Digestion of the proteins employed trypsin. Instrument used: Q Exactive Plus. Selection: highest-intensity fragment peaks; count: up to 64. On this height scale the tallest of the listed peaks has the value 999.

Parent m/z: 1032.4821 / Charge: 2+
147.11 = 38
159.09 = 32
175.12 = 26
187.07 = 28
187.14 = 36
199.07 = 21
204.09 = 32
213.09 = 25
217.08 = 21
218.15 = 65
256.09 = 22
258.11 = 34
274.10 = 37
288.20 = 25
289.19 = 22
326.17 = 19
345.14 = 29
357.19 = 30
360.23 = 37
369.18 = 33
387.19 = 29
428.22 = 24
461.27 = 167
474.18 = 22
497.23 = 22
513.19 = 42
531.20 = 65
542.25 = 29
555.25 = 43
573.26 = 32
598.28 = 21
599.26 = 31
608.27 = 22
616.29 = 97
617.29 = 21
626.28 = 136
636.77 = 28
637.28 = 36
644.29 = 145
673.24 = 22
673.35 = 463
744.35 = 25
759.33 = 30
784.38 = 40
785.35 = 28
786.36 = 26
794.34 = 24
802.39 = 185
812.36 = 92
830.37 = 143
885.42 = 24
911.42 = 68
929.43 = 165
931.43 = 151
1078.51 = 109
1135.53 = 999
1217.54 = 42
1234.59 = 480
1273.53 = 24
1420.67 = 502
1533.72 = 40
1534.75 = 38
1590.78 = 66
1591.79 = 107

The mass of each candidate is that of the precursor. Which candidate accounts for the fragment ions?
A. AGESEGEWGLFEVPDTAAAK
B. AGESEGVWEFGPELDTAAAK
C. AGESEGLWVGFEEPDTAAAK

C
Tally of matched b and y ions: 11 for A, 10 for B and 20 for C.

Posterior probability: 99%
Peak identities: 147.11 (y1 +K), 218.15 (y2 +A), 289.19 (y3 +A), 360.23 (y4 +A), 461.27 (y5 +T), 673.35 (y7 +PD), 802.39 (y8 +E), 931.43 (y9 +E), 1078.51 (y10 +F), 1135.53 (y11 +G), 1234.59 (y12 +V), 1420.67 (y13 +W), 1590.78 (y15 +GL), 258.11 (b3 +AGE), 345.14 (b4 +S), 474.18 (b5 +E), 531.20 (b6 +G), 644.29 (b7 +L), 830.37 (b8 +W), 929.43 (b9 +V), 784.38 (y8-H2O), 513.19 (b6-H2O), 626.28 (b7-H2O), 812.36 (b8-H2O), 911.42 (b9-H2O), 616.29 (a7), 187.07 (GE internal), 199.07 (ES-H2O internal), 213.09 (PD internal), 217.08 (ES internal), 256.09 (GES-H2O internal), 274.10 (GES internal), 357.19 (GLW internal), 387.19 (SEGL internal), 159.09 (W immonium), 1591.79 (y15 13C)